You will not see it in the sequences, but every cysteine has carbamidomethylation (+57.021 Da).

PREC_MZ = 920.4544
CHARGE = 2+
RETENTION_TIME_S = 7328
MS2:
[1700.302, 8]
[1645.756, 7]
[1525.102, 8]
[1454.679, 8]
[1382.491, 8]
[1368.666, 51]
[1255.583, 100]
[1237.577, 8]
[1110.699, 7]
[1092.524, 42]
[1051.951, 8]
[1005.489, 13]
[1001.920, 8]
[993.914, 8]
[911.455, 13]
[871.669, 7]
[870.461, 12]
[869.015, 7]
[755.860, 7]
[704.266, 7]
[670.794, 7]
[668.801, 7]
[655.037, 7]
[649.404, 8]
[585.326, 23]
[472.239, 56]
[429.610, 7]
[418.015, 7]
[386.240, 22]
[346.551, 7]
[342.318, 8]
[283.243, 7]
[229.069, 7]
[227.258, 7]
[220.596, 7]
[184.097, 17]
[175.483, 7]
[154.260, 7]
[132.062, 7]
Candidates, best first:
#1 SGVK(succ)IYSFDELDPAAK, 90%
Modifications: succinylation on K4 | Chemical formula: C83H126N18O29 | Mass error: +0.2 ppm | Matched intensity: 60% | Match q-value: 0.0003 | From protein: Succinate--CoA ligase [ADP-forming] subunit beta, mitochondrial (LSC2, P53312)
Labelled peaks:
y4: 386.240
y9: 1005.489
y10: 1092.524
y11: 1255.583
y12: 1368.666
b4: 472.239
b5: 585.326
b12: 1454.679
y11-H2O: 1237.577
p-H2O 2+: 911.455

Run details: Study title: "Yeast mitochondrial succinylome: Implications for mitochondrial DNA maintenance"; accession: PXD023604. Source species: Saccharomyces cerevisiae. The study maps lysine succinylation of proteins in purified mitochondria of Saccharomyces cerevisiae. Mitoplasts from wild type and an LSC1 deletion strain (succinyl-CoA ligase subunit) were analysed in biological triplicates, with anti-succinyllysine enrichment and a protein background aliquot. Enzyme used for proteolysis: trypsin. Recorded with HCD fragmentation (instrument: LTQ Orbitrap Elite).